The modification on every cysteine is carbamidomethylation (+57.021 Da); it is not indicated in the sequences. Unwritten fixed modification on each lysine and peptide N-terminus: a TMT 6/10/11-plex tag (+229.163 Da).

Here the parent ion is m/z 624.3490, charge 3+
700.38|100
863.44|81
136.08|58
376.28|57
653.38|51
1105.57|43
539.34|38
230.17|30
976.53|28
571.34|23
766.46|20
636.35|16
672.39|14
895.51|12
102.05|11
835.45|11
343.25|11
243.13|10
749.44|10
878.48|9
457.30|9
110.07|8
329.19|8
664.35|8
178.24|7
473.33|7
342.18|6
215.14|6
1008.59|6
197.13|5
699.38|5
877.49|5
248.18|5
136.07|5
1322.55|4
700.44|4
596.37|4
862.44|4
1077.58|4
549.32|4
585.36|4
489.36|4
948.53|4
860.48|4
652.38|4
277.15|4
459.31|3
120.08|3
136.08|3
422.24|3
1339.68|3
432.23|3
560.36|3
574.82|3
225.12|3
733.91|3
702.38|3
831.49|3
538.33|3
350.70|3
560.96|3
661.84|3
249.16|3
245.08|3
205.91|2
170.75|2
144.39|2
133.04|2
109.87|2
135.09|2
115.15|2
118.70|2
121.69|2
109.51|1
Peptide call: LNNEYLELNYK
Reliability: almost certain
Molecular formula: C80[13C]8H137N17[15N]2O25 | Precursor error: +0.5 ppm | Share of listed intensity explained: 80% | Backbone bonds with an ion: 10 of 10 | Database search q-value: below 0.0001 | Organism: Felis catus | Order not fixed by the main ion series: none
Fragment matches:
102.05	E immonium
136.08	Y immonium
215.14	LE-CO internal
225.12	LE-H2O internal
230.17	cleaved tag
243.13	LE internal
249.16	YL-CO internal
277.15	YL internal
343.25	b(1)
376.28	y(1)
457.30	b(2)
539.34	y(2)
571.34	b(3)
636.35	y(3)-NH3
653.38	y(3)
672.39	a(4)
700.38	b(4)
749.44	y(4)-NH3
766.46	y(4)
835.45	a(5)
863.44	b(5)
878.48	y(5)-NH3
895.51	y(5)
948.53	a(6)
976.53	b(6)
1008.59	y(6)
1077.58	a(7)
1105.57	b(7)

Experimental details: In terms of species, the sample is from Felis catus. The sample: material: kidney cortex. The enzyme used for digestion was trypsin. Instrument = Orbitrap Fusion Lumos.